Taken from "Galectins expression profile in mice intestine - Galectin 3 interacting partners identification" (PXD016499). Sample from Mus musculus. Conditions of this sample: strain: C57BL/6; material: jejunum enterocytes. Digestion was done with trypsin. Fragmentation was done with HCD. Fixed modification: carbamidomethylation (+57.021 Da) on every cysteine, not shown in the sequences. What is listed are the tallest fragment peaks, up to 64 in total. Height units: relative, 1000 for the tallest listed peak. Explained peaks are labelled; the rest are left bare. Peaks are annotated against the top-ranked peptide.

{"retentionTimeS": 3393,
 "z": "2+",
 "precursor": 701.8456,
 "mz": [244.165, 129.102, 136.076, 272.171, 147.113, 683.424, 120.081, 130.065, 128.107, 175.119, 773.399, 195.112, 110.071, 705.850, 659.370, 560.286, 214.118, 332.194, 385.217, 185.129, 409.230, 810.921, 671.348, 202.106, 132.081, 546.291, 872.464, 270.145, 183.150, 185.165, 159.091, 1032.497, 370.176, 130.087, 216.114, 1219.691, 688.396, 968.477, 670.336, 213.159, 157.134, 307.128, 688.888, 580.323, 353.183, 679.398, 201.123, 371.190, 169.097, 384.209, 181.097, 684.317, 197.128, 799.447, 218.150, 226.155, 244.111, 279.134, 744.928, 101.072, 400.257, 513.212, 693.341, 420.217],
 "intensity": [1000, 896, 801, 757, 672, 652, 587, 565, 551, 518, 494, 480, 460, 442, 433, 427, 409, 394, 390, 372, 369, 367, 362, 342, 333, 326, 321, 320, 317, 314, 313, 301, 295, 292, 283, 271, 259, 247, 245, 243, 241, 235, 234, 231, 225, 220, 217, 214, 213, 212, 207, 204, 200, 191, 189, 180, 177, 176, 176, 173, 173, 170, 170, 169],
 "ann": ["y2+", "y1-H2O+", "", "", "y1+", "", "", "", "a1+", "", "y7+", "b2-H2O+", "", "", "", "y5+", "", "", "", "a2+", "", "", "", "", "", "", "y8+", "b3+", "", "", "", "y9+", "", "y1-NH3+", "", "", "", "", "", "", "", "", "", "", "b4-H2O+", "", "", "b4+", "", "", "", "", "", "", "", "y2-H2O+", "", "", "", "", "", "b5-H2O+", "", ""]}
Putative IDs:
- (+42.01)-LGGTCVNVGCVPK | 85%
- another sequence or form | 15%
Modified residues: acetylation on the N-terminus | Error: +1.6 ppm | Bonds covered: 7 of 12 | Taxon: Mus musculus | Observed mass: 1401.677 Da